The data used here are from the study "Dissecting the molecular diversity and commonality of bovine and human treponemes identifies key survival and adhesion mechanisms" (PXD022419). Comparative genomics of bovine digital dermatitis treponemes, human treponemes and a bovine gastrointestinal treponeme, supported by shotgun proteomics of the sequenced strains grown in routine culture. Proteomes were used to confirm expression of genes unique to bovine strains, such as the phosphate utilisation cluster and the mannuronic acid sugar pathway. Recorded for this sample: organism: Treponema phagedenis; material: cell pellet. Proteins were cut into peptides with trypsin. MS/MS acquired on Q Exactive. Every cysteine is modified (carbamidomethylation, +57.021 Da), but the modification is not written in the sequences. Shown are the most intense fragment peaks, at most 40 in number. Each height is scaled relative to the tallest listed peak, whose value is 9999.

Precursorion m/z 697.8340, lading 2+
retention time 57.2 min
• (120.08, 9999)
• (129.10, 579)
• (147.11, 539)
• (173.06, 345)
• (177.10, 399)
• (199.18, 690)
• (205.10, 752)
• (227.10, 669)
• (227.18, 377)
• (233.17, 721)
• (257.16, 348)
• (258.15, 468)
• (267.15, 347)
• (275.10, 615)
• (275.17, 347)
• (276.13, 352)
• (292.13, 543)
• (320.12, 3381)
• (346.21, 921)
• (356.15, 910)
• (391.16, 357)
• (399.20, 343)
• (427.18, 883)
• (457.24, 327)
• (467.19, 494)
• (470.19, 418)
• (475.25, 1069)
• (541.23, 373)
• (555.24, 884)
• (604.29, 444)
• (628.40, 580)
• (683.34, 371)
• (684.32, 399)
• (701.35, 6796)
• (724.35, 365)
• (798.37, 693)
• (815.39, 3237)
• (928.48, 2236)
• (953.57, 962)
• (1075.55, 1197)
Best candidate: DGFFLNPEEAQK
How sure: very high
PTMs: none; Elemental formula: C63H91N15O21; Monoisotopic mass: 1393.6514 Da; Intensity explained: 87%; Cleavages seen: 10 of 11; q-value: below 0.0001; Order taken from the database: D1-G2
Annotated peaks: 120.08 is imm. F, 129.10 is y1-H2O, 147.11 is y1, 173.06 is b2, 177.10 is int. GF-CO, 205.10 is int. GF, 227.10 is int. PE, 257.16 is y2-H2O, 258.15 is y2-NH3, 275.17 is y2, 292.13 is a3, 320.12 is b3, 346.21 is y3, 356.15 is int. PEE, 427.18 is int. PEEA, 457.24 is y4-H2O, 467.19 is b4, 470.19 is int. NPEE, 475.25 is y4, 555.24 is int. PEEAQ, 604.29 is y5, 683.34 is y6-H2O, 684.32 is y6-NH3, 701.35 is y6, 798.37 is y7-NH3, 815.39 is y7, 928.48 is y8, 1075.55 is y9